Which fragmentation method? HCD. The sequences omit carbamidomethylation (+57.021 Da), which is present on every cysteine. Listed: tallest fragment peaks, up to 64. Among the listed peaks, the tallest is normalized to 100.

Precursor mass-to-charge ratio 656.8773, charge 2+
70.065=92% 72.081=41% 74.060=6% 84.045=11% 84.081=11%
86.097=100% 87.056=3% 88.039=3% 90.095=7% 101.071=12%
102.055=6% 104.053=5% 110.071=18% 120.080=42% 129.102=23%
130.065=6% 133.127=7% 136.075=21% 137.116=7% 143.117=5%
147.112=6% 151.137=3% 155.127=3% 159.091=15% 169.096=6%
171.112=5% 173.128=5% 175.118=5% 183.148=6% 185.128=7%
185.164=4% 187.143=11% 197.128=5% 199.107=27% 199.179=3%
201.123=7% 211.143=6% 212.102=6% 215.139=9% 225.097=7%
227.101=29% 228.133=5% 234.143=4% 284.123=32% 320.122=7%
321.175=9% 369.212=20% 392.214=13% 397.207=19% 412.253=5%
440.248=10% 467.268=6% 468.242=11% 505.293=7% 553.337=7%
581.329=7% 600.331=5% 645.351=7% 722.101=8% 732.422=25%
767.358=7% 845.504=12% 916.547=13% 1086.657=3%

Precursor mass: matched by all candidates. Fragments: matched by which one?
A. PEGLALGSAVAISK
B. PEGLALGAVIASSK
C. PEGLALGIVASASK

B, which is PEGLALGAVIASSK. Matched b and y ions stand at 11 for A, 14 for B and 12 for C.

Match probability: 99%
Marked peaks:
86.097  Imm-L/I
70.065  Imm-P
72.081  Imm-V
284.123  b3
227.101  b2
199.107  a2
732.422  y8
129.102  y1-18
369.212  a4
397.207  b4
916.547  y10
392.214  y4
845.504  y9
468.242  b5
84.045  Imm-E-18
84.081  Imm-K-17
440.248  a5
321.175  y3
185.128  internal LA
581.329  b6
505.293  y5
102.055  Imm-E
147.112  y1
228.133  internal GAV
171.112  internal GL
143.117  internal GL-28
234.143  y2
1086.657  y12